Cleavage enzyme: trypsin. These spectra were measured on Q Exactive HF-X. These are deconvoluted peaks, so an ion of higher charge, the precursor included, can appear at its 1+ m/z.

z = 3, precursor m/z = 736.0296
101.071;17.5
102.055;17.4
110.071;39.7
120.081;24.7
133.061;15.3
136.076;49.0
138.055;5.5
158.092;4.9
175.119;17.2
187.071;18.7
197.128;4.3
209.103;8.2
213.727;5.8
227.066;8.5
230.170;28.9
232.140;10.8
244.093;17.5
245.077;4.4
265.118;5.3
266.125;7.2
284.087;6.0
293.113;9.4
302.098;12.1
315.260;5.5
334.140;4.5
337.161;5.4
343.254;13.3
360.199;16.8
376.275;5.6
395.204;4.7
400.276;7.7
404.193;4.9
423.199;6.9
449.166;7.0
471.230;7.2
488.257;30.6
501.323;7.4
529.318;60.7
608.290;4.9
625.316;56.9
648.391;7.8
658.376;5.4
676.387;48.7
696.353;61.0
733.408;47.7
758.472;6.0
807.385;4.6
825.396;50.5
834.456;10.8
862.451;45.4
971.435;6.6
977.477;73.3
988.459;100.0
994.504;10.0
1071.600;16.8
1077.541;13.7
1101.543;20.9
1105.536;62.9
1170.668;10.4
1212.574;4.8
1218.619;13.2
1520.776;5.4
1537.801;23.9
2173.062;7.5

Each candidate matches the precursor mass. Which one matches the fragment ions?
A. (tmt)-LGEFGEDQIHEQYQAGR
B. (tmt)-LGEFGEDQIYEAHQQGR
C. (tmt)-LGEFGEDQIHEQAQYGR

The answer is B. b and y ions with a match: 13 for A, 18 for B and 14 for C.

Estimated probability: 99%
Assigned peaks: 101.071 Q immonium | 102.055 E immonium | 110.071 H immonium | 120.081 F immonium | 136.076 Y immonium | 158.092 y1-NH3 | 175.119 y1 | 187.071 int(GE) | 209.103 int(AH) | 227.066 int(ED-H2O) | 230.170 cleaved tag | 232.140 y2 | 244.093 int(DQ) | 245.077 int(ED) | 265.118 int(YE-CO) | 266.125 int(HQ) | 284.087 int(GED-H2O) | 293.113 int(YE) | 302.098 int(GED) | 315.260 a1 | 334.140 int(GEF) | 337.161 int(AHQ) | 343.254 b1 | 360.199 y3 | 400.276 b2 | 404.193 y7-H2O^2 | 449.166 int(FGED) | 471.230 y4-NH3 | 488.257 y4 | 501.323 a3 | 529.318 b3 | 608.290 y5-NH3 | 625.316 y5 | 648.391 a4 | 658.376 b4-H2O | 676.387 b4 | 696.353 y6 | 733.408 b5 | 807.385 y7-H2O | 825.396 y7 | 834.456 a6 | 862.451 b6 | 971.435 y8-NH3 | 977.477 b7 | 988.459 y8 | 1077.541 a8 | 1101.543 y9 | 1105.536 b8 | 1212.574 y10-NH3 | 1218.619 b9